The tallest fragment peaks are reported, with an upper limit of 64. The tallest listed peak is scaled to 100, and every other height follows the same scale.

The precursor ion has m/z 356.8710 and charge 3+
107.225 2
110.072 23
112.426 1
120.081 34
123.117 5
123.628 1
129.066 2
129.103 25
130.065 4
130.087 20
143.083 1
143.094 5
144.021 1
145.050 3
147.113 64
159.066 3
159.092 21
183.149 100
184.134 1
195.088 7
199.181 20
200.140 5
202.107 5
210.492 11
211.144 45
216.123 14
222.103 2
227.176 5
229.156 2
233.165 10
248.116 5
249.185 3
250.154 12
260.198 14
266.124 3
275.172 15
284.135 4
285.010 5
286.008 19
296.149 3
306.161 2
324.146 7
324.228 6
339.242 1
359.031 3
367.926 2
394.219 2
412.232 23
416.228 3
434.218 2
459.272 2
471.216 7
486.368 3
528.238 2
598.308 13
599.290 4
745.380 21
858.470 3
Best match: PLLFWHGAK
Match probability: 99%
Modifications: none
Molecular formula: C54H77N13O10
Calculated mass: 1067.5916 Da
Mass error: -0.4 ppm
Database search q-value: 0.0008
Protein: Putative esterase YitV (yitV, P70948)
Location: 192-200
Neutral mass: 1067.591 Da
Stretches of unproven order: P1-L2, G7-A8
Assigned peaks:
107.225 2 ?
110.072 23 imm H
112.426 1 ?
120.081 34 imm F
123.117 5 ?
123.628 1 ?
129.066 2 internal GA
129.103 25 y_1-H2O
130.065 4 ?
130.087 20 y_1-NH3
143.083 1 ?
143.094 5 ?
144.021 1 ?
145.050 3 ?
147.113 64 y_1
159.066 3 ?
159.092 21 imm W
183.149 100 a_2
184.134 1 ?
195.088 7 internal HG
199.181 20 internal LL-CO
200.140 5 y_2-H2O
202.107 5 ?
210.492 11 ?
211.144 45 b_2
216.123 14 ?
222.103 2 ?
227.176 5 internal LL
229.156 2 ?
233.165 10 ?
248.116 5 ?
249.185 3 ?
250.154 12 ?
260.198 14 ?
266.124 3 internal HGA
275.172 15 y_3
284.135 4 ?
285.010 5 ?
286.008 19 ?
296.149 3 internal WH-CO
306.161 2 ?
324.146 7 internal WH
324.228 6 b_3
339.242 1 ?
359.031 3 ?
367.926 2 ?
394.219 2 y_4-H2O
412.232 23 y_4
416.228 3 ?
434.218 2 ?
459.272 2 ?
471.216 7 internal FWH
486.368 3 ?
528.238 2 internal FWHG
598.308 13 y_5
599.290 4 ?
745.380 21 y_6
858.470 3 y_7

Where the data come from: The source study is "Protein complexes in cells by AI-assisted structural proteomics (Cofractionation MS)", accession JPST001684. Sample: Bacillus subtilis subsp. subtilis str. 168. Conditions of this sample: strain: 168. Peptides were produced with trypsin as the protease. Acquisition was done on Q Exactive.